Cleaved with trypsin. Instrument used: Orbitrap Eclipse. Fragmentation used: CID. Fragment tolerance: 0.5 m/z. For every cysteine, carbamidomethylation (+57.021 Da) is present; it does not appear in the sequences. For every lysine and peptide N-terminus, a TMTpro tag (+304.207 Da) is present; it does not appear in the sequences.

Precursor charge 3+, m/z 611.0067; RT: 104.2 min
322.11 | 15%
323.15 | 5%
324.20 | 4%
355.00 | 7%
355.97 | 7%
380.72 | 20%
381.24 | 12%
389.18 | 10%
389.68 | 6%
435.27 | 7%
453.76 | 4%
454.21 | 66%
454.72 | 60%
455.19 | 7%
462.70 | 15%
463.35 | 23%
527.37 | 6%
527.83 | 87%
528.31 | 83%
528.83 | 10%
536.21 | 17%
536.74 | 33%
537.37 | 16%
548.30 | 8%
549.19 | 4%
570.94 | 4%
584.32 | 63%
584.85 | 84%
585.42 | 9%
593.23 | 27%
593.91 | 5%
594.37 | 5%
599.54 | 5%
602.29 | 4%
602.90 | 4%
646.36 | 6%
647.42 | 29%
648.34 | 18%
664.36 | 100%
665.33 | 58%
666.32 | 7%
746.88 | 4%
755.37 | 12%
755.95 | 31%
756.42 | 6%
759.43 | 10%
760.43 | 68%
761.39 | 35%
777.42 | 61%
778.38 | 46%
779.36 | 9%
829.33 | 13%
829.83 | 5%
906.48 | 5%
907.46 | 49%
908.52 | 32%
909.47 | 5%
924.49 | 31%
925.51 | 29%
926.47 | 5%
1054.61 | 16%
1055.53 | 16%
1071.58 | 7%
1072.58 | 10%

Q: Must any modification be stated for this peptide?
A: No modifications to list.

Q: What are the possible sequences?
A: QDVLFFIDNIFR
Posterior probability: 99%

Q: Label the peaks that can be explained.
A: 322.11 -> y2, 389.18 -> y6^2, 435.27 -> y3, 453.76 -> y7-18^2, 462.70 -> y7^2, 527.83 -> b6^2, 536.74 -> y8^2, 548.30 -> b2, 584.32 -> b7^2, 593.23 -> y9^2, 646.36 -> y5-18, 647.42 -> b3, 664.36 -> y5, 665.33 -> y5 13C, 755.37 -> b10^2, 759.43 -> y6-18, 760.43 -> b4, 761.39 -> b4 13C, 777.42 -> y6, 829.33 -> b11^2, 906.48 -> y7-18, 907.46 -> b5, 908.52 -> b5 13C, 924.49 -> y7, 1054.61 -> b6, 1071.58 -> y8

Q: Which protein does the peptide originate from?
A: ATP synthase subunit beta (atpD, A0ABY3WJ22), residues 253 to 264.

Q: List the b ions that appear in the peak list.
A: b2, b3, b4, b5, b6, b7, b10 and b11.

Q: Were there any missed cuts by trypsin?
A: Missed cleavages: none.

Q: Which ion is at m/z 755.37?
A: The peak at m/z 755.37 belongs to b10^2, i.e. the first 10 residues (QDVLFFIDNI), charge 2+.